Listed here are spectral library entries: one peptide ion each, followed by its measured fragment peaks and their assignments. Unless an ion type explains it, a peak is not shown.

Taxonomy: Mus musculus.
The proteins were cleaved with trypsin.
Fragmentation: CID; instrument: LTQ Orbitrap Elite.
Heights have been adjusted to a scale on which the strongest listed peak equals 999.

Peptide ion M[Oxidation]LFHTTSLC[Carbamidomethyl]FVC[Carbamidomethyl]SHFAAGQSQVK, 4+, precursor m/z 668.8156
465.23; 125 b(8)-H2O++
473.57; 69 y(13)+++
474.24; 161 b(8)++
522.59; 136 y(14)+++
554.25; 405 b(9)++
575.93; 279 y(15)+++
580.29; 65 y(11)++
613.63; 127 y(16)+++
627.79; 154 b(10)++
646.35; 134 y(6)+
652.63; 84 b(16)+++
660.31; 429 y(12)++
677.31; 129 b(11)++
709.85; 520 y(13)++
717.39; 179 y(7)+
783.38; 999 y(14)++
804.71; 148 y(21)+++
816.37; 96 b(7)-H2O+
834.38; 184 b(7)+
863.39; 730 y(15)++
929.46; 63 b(8)-H2O+
947.46; 232 b(8)+
978.44; 82 b(16)++
1107.49; 91 b(9)+
Chance of being right: 99%

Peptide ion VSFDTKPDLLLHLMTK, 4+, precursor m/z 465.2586
159.11; 45 a(2)+
187.11; 99 b(2)+
316.17; 20 b(3)-H2O+
394.23; 20 y(10)+++
449.20; 102 b(4)+
470.61; 221 y(12)+++
484.80; 27 y(8)++
492.28; 11 y(4)+
508.95; 87 y(13)+++
557.98; 850 y(14)+++
558.31; 999 y(14)+++ isotope
586.99; 502 y(15)+++
587.32; 619 y(15)+++ isotope
590.84; 91 y(10)++
629.34; 11 y(5)+
Chance of being right: 99%